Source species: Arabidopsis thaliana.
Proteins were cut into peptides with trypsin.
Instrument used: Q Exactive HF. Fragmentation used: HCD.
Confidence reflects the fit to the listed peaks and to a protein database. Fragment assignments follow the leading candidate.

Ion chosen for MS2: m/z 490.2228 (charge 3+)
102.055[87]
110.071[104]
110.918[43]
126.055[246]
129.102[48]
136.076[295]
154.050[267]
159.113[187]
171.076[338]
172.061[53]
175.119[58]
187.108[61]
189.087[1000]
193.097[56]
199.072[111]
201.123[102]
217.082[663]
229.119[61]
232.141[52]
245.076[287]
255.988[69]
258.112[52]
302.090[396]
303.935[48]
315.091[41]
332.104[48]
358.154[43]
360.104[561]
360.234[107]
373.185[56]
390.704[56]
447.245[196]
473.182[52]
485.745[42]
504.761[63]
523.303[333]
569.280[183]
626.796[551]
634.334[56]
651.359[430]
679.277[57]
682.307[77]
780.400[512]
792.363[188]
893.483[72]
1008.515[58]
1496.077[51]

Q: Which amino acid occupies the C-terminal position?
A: It is lysine (K).

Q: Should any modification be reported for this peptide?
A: No, nothing to report.

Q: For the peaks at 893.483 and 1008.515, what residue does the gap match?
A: The observed gap, 115.032, agrees with the residue mass of aspartate (D), 115.027.

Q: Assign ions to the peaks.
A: a2+ at 189.087; b2+ at 217.082; internal DED at 360.104; y10++ at 626.796; y6+ at 780.400; y5+ at 651.359; y4+ at 523.303; immonium Y at 136.076; internal ED at 245.076; y7++ at 447.245; y9++ at 569.280; b2-H2O+ at 199.072; y3+ at 360.234; internal DI-CO at 201.123; immonium E at 102.055; y11-H2O++ at 682.307; y7+ at 893.483; y8++ at 504.761; internal DI at 229.119; y8+ at 1008.515; y6++ at 390.704; y5-NH3+ at 634.334; b3+ at 332.104; y1-H2O+ at 129.102

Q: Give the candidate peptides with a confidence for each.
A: SEDEDIEQYGRK
ID confidence: confident, 99%